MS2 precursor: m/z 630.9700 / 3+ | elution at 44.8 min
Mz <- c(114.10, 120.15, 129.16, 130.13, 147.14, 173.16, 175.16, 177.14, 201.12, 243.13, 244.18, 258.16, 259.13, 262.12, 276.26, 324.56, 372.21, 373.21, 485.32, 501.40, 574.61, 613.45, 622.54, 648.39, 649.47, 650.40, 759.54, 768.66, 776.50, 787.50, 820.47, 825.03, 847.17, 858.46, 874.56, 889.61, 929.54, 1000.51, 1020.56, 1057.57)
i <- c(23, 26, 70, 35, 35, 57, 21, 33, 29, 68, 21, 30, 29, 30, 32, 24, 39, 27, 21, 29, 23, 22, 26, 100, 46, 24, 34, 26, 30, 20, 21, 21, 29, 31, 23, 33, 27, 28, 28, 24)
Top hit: [+42.0106]-AELEEEKAETAPFQEK
How sure: confident
Calculated mass: 1889.8895 Da
Precursor error: -0.7 ppm
Bond coverage: 10 of 15
Source protein: PA domain-containing protein (A0A913YR96)
Location: 2-17
Measured neutral mass: 1889.888 Da
Residues whose order the peaks leave open: A8-E9, T10-A11, P12-Q14
Ion assignments: 147.14 [y1] | 276.26 [y2] | 648.39 [y5] | 820.47 [y7] | 1020.56 [y9] | 768.66 [y13(2+)] | 825.03 [y14(2+)] | 889.61 [y15(2+)] | 114.10 [b1] | 243.13 [b2] | 485.32 [b4] | 372.21 [b6(2+)] | 622.54 [b11(2+)] | 129.16 [y1-H2O] | 258.16 [y2-H2O] | 613.45 [b11-H2O(2+)] | 120.15 [F immonium] | 649.47 [y5 13C]

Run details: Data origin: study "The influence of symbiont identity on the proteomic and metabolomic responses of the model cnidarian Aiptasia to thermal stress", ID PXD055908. The sample under study is from Exaiptasia diaphana. Enzyme used for proteolysis: trypsin. Tandem mass spectra were obtained on Orbitrap Fusion Lumos by means of HCD fragmentation. Fragments were measured at unit resolution, so match them within 0.5 m/z.